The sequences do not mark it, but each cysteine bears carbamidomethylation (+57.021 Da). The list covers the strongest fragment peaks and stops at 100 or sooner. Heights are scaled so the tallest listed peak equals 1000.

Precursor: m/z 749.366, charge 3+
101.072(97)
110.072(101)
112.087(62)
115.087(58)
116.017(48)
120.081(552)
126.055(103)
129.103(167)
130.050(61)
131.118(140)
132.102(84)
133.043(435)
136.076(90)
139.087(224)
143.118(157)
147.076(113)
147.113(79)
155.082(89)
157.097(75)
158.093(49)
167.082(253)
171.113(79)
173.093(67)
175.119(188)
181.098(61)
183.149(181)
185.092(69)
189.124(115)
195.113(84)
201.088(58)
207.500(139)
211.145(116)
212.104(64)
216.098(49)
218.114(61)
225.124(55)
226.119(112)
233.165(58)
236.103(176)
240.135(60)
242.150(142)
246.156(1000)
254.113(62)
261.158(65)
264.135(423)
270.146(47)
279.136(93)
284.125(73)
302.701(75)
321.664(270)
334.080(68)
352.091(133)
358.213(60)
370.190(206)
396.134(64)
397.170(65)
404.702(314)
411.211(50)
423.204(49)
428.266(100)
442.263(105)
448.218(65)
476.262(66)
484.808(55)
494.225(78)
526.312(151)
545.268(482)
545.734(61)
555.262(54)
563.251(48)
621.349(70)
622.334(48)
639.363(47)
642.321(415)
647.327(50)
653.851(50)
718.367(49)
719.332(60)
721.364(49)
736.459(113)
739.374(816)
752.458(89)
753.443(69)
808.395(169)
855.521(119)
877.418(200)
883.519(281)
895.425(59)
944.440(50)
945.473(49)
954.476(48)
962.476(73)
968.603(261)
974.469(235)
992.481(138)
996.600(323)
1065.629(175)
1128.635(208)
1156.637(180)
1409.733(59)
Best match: IQQRPLFLCPSS[+79.9663]PPPSDAR [confident]
Theoretical neutral mass: 2245.0715 Da; Precursor neutral mass: 2245.076 Da
Peaks accounted for: 101.072 (imm. Q) | 112.087 (imm. R-17) | 120.081 (imm. F) | 133.043 (imm. C(cam)) | 157.097 (int. PS-28) | 158.093 (y1-17) | 167.082 (int. PS-18) | 175.119 (y1) | 181.098 (y3^2) | 183.149 (int. PL-28) | 185.092 (int. PS) | 195.113 (int. PP) | 211.145 (int. PL) | 216.098 (y4-17^2) | 225.124 (b2-17) | 233.165 (int. LF-28) | 242.150 (b2) | 246.156 (y2) | 261.158 (int. LF) | 264.135 (y5-18^2) | 321.664 (y6^2) | 334.080 (int. PSS[+79.9663]-18) | 352.091 (int. PSS[+79.9663]) | 358.213 (int. PLF) | 370.190 (y7^2) | 397.170 (int. PPSD) | 404.702 (y8-98^2) | 442.263 (b7^2) | 448.218 (y4) | 494.225 (int. PPPSD) | 526.312 (b4) | 545.268 (y5) | 545.734 (y10^2) | 642.321 (y6) | 721.364 (y7-18) | 739.374 (y7) | 808.395 (y8-98) | 855.521 (a7) | 883.519 (b7) | 895.425 (y9-98) | 968.603 (a8) | 992.481 (y10-98) | 996.600 (b8) | 1128.635 (a9) | 1156.637 (b9) | 1409.733 (b12-98)

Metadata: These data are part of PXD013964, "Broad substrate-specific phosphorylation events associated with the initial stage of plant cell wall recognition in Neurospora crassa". Organism of origin: Neurospora crassa. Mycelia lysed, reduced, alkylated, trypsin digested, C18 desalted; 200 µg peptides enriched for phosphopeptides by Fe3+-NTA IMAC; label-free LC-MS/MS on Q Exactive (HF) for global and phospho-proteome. Experimental condition: strain: FGSC 2489; genotype: wild type; medium: Vogel's salts, pre-grown on 2% sucrose; treatment: D-xylose; dose: 2 mM; time: 2 minute; extract: IMAC phosphopeptide enrichment.